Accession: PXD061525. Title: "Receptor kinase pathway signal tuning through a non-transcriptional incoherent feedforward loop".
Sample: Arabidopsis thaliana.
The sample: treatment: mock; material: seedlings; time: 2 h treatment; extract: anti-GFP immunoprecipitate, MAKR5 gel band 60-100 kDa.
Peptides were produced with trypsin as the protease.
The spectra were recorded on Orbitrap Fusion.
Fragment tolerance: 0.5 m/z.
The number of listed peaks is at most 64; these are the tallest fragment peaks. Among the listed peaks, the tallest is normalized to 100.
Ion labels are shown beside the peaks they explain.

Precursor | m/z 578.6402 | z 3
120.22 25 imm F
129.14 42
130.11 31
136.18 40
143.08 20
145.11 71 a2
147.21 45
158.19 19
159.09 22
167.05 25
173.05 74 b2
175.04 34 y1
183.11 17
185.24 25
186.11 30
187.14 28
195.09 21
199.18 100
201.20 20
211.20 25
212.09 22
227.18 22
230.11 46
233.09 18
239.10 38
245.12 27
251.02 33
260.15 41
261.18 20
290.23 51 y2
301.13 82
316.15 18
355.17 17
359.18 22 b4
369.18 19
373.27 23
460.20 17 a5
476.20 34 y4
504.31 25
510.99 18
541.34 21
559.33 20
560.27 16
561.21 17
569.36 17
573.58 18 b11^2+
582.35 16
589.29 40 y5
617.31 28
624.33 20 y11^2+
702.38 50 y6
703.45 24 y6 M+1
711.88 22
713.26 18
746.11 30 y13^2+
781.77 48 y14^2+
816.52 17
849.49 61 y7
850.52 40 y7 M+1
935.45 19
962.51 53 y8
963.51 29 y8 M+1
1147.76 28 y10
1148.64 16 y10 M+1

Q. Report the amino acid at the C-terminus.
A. Arginine, i.e. R.

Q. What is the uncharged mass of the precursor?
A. Computed: 1732.899 Da. Method: (m/z − 1.00728) × 3.

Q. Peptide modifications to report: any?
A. No.

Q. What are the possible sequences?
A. TAADEVGKIFLIADDR
How sure: 99%

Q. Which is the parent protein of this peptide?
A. DEAD-box ATP-dependent RNA helicase 3, chloroplastic (RH3, Q8L7S8), residues 580 to 595 (not unique: other genes encoding it, 3).